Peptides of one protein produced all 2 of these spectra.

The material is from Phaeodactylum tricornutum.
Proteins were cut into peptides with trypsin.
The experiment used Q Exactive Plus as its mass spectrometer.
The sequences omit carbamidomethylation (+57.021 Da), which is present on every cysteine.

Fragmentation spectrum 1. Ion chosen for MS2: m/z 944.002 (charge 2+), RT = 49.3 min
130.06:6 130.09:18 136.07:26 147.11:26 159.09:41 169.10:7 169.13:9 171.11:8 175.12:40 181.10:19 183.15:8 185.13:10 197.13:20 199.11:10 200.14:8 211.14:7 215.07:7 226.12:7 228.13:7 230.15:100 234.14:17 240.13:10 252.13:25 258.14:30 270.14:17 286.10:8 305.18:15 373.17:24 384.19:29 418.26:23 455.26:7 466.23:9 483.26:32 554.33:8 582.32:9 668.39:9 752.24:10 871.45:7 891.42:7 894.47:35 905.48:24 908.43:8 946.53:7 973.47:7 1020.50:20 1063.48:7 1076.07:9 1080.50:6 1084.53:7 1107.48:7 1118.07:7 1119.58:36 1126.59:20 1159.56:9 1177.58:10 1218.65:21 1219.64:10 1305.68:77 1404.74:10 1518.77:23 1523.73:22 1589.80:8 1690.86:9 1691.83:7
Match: VPTANVSVVDLTCRLDK
Confidence: 0.99
Peak annotations: y1-17 at 130.09, y1 at 147.11, a2 at 169.13, b2 at 197.13, int(PTA-18) at 252.13, int(PTA) at 270.14, a5 at 455.26, b5-17 at 466.23, b5 at 483.26, a6 at 554.33, b6 at 582.32, y16^2 at 894.47, y7 at 905.48, y8 at 1020.50, y9 at 1119.58, y10 at 1218.65, y11 at 1305.68, y12 at 1404.74, y13 at 1518.77, y14 at 1589.80, y15 at 1690.86

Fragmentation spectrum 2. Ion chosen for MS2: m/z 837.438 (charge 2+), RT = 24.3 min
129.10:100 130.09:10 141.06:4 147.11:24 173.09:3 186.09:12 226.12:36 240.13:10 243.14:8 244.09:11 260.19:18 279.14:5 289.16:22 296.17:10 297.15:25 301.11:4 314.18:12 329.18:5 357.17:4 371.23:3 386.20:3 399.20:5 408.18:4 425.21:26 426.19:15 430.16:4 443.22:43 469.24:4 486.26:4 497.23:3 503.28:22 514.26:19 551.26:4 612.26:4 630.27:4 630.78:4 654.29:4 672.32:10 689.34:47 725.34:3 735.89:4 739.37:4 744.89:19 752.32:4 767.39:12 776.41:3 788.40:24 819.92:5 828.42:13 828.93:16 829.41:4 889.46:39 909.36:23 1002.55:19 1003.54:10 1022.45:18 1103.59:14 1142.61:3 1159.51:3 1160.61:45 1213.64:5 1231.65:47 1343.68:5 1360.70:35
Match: ANKEAGTITVGENEIK
Confidence: 0.99
Peak annotations: y1-18 at 129.10, y1-17 at 130.09, y1 at 147.11, b2 at 186.09, int(NK) at 243.14, int(EN) at 244.09, y2 at 260.19, b3-18 at 296.17, b3-17 at 297.15, int(GEN) at 301.11, b3 at 314.18, int(KEA) at 329.18, int(NEI) at 357.17, y3-18 at 371.23, int(KEAG) at 386.20, b4-18 at 425.21, b4-17 at 426.19, int(GENE) at 430.16, b4 at 443.22, y4-17 at 486.26, b5-17 at 497.23, y4 at 503.28, b5 at 514.26, b7 at 672.32, y6 at 689.34, y14-18^2 at 735.89, y14^2 at 744.89, y7 at 788.40, prec-18^2 at 828.42, prec-18^2 isotope at 828.93, y8 at 889.46, y9 at 1002.55, y10 at 1103.59, y11-18 at 1142.61, y11 at 1160.61, y12-18 at 1213.64, y12 at 1231.65, y13 at 1360.70

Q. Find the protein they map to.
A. Glyceraldehyde-3-phosphate dehydrogenase (GapC4, Q2TSX2).

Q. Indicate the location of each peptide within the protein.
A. ANKEAGTITVGENEIK (61-76), VPTANVSVVDLTCRLDK (236-252).

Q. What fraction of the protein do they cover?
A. Coverage by residue: 33 of 336 (10%).